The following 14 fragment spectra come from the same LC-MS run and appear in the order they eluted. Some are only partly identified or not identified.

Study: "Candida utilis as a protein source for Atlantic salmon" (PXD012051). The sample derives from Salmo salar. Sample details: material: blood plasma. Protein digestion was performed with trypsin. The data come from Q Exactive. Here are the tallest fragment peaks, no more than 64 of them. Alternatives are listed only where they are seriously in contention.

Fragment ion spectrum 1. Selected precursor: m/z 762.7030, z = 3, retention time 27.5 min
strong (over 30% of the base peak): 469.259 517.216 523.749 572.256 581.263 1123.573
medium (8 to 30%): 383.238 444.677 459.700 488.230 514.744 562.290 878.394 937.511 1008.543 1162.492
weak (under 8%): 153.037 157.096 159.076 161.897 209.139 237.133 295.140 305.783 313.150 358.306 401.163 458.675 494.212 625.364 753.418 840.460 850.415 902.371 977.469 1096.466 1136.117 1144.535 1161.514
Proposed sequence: NSWSLSWGDQGYIRMSRNK as its M+1 isotope, probability 30%
Ions assigned: {"1161.514": "b10"}

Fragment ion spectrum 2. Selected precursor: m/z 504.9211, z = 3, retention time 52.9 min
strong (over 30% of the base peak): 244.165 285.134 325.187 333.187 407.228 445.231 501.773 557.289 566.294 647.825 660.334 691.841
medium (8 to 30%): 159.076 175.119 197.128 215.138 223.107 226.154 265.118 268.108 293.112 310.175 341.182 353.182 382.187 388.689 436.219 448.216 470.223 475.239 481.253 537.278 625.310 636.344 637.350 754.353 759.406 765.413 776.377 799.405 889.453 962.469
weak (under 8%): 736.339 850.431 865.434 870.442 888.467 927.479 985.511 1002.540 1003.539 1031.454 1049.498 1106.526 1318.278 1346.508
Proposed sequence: FHPVSGEVN(-17.03)GVYPK, probability 70%
Ions assigned: {"226.154": "y2-H2O", "244.165": "y2", "285.134": "b2", "341.182": "internal-PVSG", "353.182": "internal-VN(-17.03)GV", "382.187": "b3", "407.228": "y3", "470.223": "internal-PVSGE", "481.253": "b4", "625.310": "b6", "660.334": "y6", "736.339": "b7-H2O", "754.353": "b7", "759.406": "y7", "870.442": "y8-H2O", "1106.526": "b11"}

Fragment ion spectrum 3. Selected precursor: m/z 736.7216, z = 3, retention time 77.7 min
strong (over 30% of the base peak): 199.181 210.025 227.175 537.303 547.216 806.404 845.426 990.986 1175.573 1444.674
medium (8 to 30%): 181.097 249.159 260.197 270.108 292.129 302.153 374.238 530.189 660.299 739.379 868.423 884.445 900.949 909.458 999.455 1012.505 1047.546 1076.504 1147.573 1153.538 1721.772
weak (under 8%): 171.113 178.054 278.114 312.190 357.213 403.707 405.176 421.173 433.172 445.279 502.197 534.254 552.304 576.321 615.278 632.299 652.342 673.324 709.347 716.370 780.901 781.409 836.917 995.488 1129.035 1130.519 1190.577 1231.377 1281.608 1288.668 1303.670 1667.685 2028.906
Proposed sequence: LLYQEEQLREVPGDYNIK as its M+1 isotope, probability 99%
PTMs: none | Formula: C99H155N25O32 | Explained intensity: 59% | Bond coverage: 12 of 17
Ions assigned: {"199.181": "a2", "227.175": "b2", "260.197": "y2", "270.108": "internal-PGD", "278.114": "internal-YN", "292.129": "internal-YQ", "357.213": "y3-NH3", "374.238": "y3", "403.707": "y7^2", "421.173": "internal-YQE", "433.172": "internal-PGDY", "534.254": "internal-LYQE", "537.303": "y4", "547.216": "internal-PGDYN", "652.342": "y5", "660.299": "internal-PGDYNI", "709.347": "y6", "716.370": "y12^2", "780.901": "y13^2", "781.409": "y13^2+i", "806.404": "y7", "836.917": "y14-NH3^2", "845.426": "y14^2", "900.949": "y15-NH3^2", "909.458": "y15^2", "990.986": "y16^2", "1047.546": "y17^2"}

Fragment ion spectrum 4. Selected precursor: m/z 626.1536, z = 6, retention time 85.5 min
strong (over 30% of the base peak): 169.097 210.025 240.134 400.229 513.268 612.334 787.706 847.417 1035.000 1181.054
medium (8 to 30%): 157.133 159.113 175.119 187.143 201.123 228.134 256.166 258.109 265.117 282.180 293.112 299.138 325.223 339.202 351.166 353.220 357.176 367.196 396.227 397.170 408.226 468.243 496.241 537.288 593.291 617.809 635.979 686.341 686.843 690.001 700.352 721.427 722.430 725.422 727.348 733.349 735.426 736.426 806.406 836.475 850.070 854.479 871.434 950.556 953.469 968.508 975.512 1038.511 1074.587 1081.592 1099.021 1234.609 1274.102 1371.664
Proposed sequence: VQEVGVLQPAAISVYEYYN(+0.98)QKHC(+57.02)VKFYHPQR, probability 55%; VQEVGVLQPAAISVYEYYNQ(+0.98)KHC(+57.02)VKFYHPQR, probability 15%; VQEVGVLQPAAISVYEYYNQKHC(+57.02)VKFYHPQR as its M+1 isotope, probability 15%
Ions assigned (first sequence): {"169.097": "internal-PA", "175.119": "y1", "201.123": "internal-IS", "228.134": "b2", "240.134": "internal-PAA", "256.166": "internal-VGV", "258.109": "internal-QE", "265.117": "internal-YE-CO", "293.112": "internal-YE", "339.202": "internal-LQP", "353.220": "internal-PAAI", "357.176": "b3", "400.229": "y3", "496.241": "b5-NH3", "513.268": "b5", "537.288": "y4", "612.334": "b6", "617.809": "y9^2", "635.979": "y14^3", "686.341": "y10^2", "686.843": "y10^2+i", "700.352": "y5", "725.422": "b7", "733.349": "y16^3", "787.706": "y17^3", "847.417": "y6", "953.469": "y14^2", "975.512": "y7", "1035.000": "y15^2", "1074.587": "y8", "1181.054": "y17^2", "1234.609": "y9", "1274.102": "y19^2", "1371.664": "y10"}

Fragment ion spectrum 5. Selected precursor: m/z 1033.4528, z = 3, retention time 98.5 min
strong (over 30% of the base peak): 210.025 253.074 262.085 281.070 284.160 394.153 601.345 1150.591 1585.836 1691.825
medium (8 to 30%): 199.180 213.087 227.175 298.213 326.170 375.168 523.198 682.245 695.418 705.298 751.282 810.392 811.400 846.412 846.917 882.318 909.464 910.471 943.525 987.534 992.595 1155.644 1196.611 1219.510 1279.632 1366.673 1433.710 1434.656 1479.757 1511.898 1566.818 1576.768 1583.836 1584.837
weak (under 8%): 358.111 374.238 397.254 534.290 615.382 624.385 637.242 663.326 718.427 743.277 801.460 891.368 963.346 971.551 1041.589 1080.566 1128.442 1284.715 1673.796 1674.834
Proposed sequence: C(+39.99)HLENDMYTMSHYYDYPSIAHLVQK, probability 40%
Ions assigned: {"253.074": "a2", "281.070": "b2", "374.238": "y3", "394.153": "b3", "523.198": "b4", "624.385": "y5", "637.242": "b5", "695.418": "y6", "743.277": "b12-NH3^2", "963.346": "b15-H2O^2", "992.595": "y9", "1155.644": "y10"}

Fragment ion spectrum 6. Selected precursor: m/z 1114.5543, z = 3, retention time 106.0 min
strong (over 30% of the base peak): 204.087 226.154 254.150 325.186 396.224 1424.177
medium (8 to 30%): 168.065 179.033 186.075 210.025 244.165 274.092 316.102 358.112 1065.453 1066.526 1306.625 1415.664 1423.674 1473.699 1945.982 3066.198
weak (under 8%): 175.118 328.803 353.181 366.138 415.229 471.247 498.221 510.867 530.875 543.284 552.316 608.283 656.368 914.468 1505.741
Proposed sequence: (+26.02)-VQAAVGPMTESLGEGQGQAAKDYIEELQGNPK, probability 40%
Ions assigned: {"226.154": "a2", "244.165": "y2", "254.150": "b2", "325.186": "b3", "396.224": "b4", "415.229": "y4", "543.284": "y5", "552.316": "b6", "656.368": "y6", "914.468": "y8", "1066.526": "y20^2", "1415.664": "y27-NH3^2", "1424.177": "y27^2", "1473.699": "y28^2", "1945.982": "y18"}

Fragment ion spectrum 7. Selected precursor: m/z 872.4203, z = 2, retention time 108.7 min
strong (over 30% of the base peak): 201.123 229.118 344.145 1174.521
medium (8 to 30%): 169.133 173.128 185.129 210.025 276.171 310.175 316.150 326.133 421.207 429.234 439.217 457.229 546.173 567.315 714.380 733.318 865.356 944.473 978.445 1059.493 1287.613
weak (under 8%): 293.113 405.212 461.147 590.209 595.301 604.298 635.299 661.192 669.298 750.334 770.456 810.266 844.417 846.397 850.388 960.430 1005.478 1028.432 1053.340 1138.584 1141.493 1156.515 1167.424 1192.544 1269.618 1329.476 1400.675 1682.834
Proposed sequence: (+27.99)-SIDLLDDTEFKEYK, probability 60%; S(+27.99)IDLLDDTEFKEYK, probability 20%
The peaks do not settle the modification site.
Ions assigned (first sequence): {"201.123": "a2", "229.118": "b2", "276.171": "internal-FK", "293.113": "internal-EY", "310.175": "y2", "316.150": "a3", "326.133": "b3-H2O", "344.145": "b3", "405.212": "internal-EFK", "421.207": "y3-H2O", "429.234": "a4", "439.217": "y3", "457.229": "b4", "567.315": "y4", "635.299": "y10-H2O^2", "714.380": "y5", "944.473": "y7", "1059.493": "y8", "1156.515": "y9-H2O", "1174.521": "y9", "1269.618": "y10-H2O", "1287.613": "y10", "1400.675": "y11"}

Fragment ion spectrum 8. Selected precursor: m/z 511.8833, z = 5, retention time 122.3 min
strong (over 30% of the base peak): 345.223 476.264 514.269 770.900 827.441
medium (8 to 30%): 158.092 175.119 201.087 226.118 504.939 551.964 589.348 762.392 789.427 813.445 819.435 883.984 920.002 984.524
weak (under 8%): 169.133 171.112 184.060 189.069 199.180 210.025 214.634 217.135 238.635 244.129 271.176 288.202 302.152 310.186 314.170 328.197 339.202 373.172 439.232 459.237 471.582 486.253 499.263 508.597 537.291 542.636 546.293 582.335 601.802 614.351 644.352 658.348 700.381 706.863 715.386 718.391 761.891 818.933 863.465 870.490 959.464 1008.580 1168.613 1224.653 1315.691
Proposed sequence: (+26.02)-VHVNLLLM(+15.99)EARMQAELLYTLR, probability 15%; (+26.02)-VHVNLLLMEARM(+15.99)QAELLYTLR, probability 10%
The peaks do not settle the modification site.
Ions assigned (first sequence): {"158.092": "y1-NH3", "175.119": "y1", "238.635": "b4^2", "271.176": "y2-NH3", "288.202": "y2", "314.170": "internal-AEL", "459.237": "b4-NH3", "476.264": "b4", "537.291": "b9-H2O^2", "546.293": "b9^2", "589.348": "b5", "789.427": "b13^2"}

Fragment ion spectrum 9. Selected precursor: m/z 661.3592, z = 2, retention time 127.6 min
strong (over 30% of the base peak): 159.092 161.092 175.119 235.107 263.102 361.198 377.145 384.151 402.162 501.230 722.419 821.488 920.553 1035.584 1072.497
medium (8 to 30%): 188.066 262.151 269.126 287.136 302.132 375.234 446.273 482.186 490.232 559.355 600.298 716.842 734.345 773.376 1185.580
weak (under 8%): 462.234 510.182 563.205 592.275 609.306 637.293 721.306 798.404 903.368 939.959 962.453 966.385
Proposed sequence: (+43.01)-GSVDVVYLALSR, probability 85%
PTMs: carbamylation on the N-terminus | Formula: C58H96N16O19 | Explained intensity: 55% | Bond coverage: 10 of 11
Ions assigned: {"175.119": "y1", "188.066": "b2", "262.151": "y2", "269.126": "b3-H2O", "287.136": "b3", "302.132": "internal-SVD", "375.234": "y3", "384.151": "b4-H2O", "402.162": "b4", "446.273": "y4", "501.230": "b5", "559.355": "y5", "600.298": "b6", "722.419": "y6", "821.488": "y7", "920.553": "y8", "1035.584": "y9"}

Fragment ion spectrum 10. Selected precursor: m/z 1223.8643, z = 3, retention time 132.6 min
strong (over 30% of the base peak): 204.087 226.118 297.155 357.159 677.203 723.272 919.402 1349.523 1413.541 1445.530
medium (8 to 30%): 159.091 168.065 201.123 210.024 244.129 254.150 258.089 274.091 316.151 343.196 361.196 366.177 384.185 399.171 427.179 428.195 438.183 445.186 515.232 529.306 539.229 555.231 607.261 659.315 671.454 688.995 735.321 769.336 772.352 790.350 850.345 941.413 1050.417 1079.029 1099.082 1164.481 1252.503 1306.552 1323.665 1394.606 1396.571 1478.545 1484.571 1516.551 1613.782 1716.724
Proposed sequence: MPQASFQEMAGM(+15.99)VDKIVATVAPC(+57.02)C(+57.02)SGDMVTC(+57.02)MK as its M+3 isotope, probability 75%; MPQASFQEM(+15.99)AGMVDKIVATVAPC(+57.02)C(+57.02)SGDMVTC(+57.02)MK as its M+3 isotope, probability 15%
The peaks do not settle the modification site.
Ions assigned (first sequence): {"297.155": "internal-PQA", "343.196": "internal-VDK", "357.159": "b3", "384.185": "internal-PQAS", "428.195": "b4", "438.183": "y3", "515.232": "b5", "539.229": "y4", "659.315": "internal-PQASFQ", "677.203": "internal-PC(+57.02)C(+57.02)SGD", "723.272": "y12^2", "769.336": "y6", "772.352": "b7-H2O", "790.350": "b7", "850.345": "y15-NH3^2", "919.402": "b8", "1050.417": "b9", "1445.530": "y12", "1516.551": "y13"}

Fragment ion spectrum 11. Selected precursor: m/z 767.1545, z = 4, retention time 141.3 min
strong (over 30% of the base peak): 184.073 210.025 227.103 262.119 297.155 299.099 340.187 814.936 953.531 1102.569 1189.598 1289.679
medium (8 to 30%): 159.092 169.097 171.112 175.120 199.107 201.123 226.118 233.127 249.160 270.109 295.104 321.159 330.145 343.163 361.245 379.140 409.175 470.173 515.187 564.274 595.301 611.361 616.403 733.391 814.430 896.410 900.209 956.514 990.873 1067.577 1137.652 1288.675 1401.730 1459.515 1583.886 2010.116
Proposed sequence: ASEYIFNALPAQSSPYSVAISSYALALTK as its M+3 isotope, probability 90%
PTMs: none | Formula: C141H216N32O44 | Explained intensity: 10% | Bond coverage: 5 of 28
Ions assigned: {"270.109": "b3-H2O", "361.245": "y3", "616.403": "y6", "896.410": "b8", "953.531": "y9", "1137.652": "y11"}

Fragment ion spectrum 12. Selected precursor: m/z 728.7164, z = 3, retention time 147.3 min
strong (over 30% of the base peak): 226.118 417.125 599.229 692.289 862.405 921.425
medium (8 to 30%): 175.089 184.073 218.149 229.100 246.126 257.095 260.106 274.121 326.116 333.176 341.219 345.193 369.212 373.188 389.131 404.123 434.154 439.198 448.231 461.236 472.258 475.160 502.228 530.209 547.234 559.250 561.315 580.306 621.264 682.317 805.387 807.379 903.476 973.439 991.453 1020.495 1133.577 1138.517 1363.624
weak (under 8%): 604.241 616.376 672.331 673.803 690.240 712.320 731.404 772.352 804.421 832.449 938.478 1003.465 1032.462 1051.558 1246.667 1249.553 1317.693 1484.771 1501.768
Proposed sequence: AMGLVPNPSALLVNDMLAMAR, probability 99%
PTMs: none | Formula: C94H162N26O27S3 | Explained intensity: 29% | Bond coverage: 12 of 20
Ions assigned: {"175.089": "a2", "260.106": "b3", "274.121": "internal-AMA", "345.193": "a4", "369.212": "internal-PSAL", "373.188": "b4", "448.231": "y4", "472.258": "b5", "561.315": "y5", "580.306": "internal-PNPSAL", "807.379": "y7", "921.425": "y8", "938.478": "b10", "1003.465": "y9-NH3", "1020.495": "y9", "1051.558": "b11", "1133.577": "y10", "1246.667": "y11", "1317.693": "y12", "1484.771": "y14-NH3", "1501.768": "y14"}

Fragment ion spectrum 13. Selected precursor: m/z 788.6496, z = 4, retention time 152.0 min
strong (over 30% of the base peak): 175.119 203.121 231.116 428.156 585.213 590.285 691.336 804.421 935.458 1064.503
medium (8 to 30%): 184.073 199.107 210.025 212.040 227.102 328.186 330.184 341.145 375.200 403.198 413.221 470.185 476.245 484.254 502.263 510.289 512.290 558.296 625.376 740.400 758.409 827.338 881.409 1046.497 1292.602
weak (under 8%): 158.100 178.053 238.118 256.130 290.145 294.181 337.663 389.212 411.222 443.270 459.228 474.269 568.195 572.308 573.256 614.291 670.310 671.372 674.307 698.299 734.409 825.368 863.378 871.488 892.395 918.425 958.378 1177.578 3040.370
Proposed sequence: MVVLDISLP(+15.99)TGFVPENEDLEMLTNSVDR as its M+2 isotope, probability 80%; MVVLDISLPTGFVP(+15.99)ENEDLEMLTNSVDR as its M+2 isotope, probability 10%
The peaks do not settle the modification site.
Ions assigned (first sequence): {"175.119": "y1", "199.107": "internal-PE-CO", "203.121": "a2", "227.102": "internal-PE", "231.116": "b2", "290.145": "y2", "328.186": "internal-VLD", "330.184": "b3", "337.663": "y6-NH3^2", "341.145": "internal-PEN", "389.212": "y3", "443.270": "b4", "470.185": "internal-PENE", "476.245": "y4", "558.296": "b5", "573.256": "y5-NH3", "585.213": "internal-PENED", "590.285": "y5", "671.372": "b6", "674.307": "y6-NH3", "691.336": "y6", "698.299": "internal-PENEDL", "740.400": "b7-H2O", "758.409": "b7", "804.421": "y7", "871.488": "b8", "881.409": "y15^2", "918.425": "y8-NH3", "935.458": "y8", "1046.497": "y9-H2O", "1064.503": "y9", "1177.578": "y10", "1292.602": "y11"}

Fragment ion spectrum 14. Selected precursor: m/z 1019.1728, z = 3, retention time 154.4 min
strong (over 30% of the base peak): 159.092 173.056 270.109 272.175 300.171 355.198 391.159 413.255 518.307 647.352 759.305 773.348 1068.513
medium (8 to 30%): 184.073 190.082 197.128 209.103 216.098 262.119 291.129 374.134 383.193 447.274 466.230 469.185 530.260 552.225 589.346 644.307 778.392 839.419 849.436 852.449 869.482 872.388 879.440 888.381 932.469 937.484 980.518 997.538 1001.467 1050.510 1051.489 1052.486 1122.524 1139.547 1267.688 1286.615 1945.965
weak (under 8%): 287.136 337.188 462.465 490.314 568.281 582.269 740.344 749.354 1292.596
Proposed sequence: WLILNTQQPDGIFNEFAPVIHAEMTGN, probability 90%
PTMs: none | Formula: C139H207N35O41S | Explained intensity: 71% | Bond coverage: 11 of 26
Ions assigned: {"159.092": "immonium W", "173.056": "y2-NH3", "190.082": "y2", "197.128": "internal-PV", "209.103": "internal-HA", "216.098": "internal-NT", "262.119": "internal-FN", "270.109": "internal-PDG", "272.175": "a2", "291.129": "y3", "300.171": "b2", "383.193": "internal-PDGI", "391.159": "internal-FNE", "413.255": "b3", "469.185": "internal-HAEM", "518.307": "internal-PVIHA", "530.260": "internal-PDGIF", "647.352": "internal-PVIHAE", "759.305": "y7", "852.449": "b7-NH3", "869.482": "b7", "872.388": "y8", "980.518": "b8-NH3", "997.538": "b8", "1050.510": "y10-H2O", "1051.489": "y10-NH3", "1068.513": "y10", "1122.524": "y11-NH3", "1139.547": "y11", "1286.615": "y12"}